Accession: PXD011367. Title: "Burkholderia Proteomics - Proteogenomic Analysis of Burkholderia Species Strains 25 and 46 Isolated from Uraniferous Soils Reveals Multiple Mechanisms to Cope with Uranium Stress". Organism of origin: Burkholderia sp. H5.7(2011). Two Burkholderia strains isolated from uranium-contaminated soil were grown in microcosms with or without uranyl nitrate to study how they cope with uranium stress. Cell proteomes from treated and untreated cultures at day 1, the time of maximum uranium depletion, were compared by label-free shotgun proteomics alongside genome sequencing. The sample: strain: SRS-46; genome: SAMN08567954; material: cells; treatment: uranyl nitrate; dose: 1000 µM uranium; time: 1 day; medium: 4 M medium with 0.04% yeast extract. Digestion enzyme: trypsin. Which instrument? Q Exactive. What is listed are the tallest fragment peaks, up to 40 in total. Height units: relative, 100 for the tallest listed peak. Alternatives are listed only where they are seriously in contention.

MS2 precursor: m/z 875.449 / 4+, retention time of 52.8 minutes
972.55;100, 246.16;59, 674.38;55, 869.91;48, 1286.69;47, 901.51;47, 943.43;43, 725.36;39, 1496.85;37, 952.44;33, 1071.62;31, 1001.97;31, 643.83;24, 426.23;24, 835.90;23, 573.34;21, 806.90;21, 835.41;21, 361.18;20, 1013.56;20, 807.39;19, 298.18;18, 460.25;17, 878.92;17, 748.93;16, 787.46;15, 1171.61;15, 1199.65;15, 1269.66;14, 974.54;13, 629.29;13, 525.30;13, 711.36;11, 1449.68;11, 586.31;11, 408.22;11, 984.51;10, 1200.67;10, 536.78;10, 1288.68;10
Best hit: AHTGLLDHVQVDYYGSM[Oxidation]VPISQVANLTLVDAR - 99%
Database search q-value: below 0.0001; Measured neutral mass: 3497.767 Da
Interpreted peaks:
mz,ion
246.16,y2
298.18,internal-PIS
361.18,y3
426.23,internal-PISQ
460.25,y4
525.30,internal-PISQV
536.78,b10 2+
573.34,y5
586.31,b11 2+
643.83,b12 2+
674.38,y6
725.36,b13 2+
748.93,y14 2+
787.46,y7
806.90,b14 2+
835.41,b15 2+
869.91,b16-H2O 2+
878.92,b16 2+
901.51,y8
943.43,b17-H2O 2+
952.44,b17 2+
972.55,y9
1001.97,b18 2+
1071.62,y10
1171.61,b11
1286.69,y12
1496.85,y14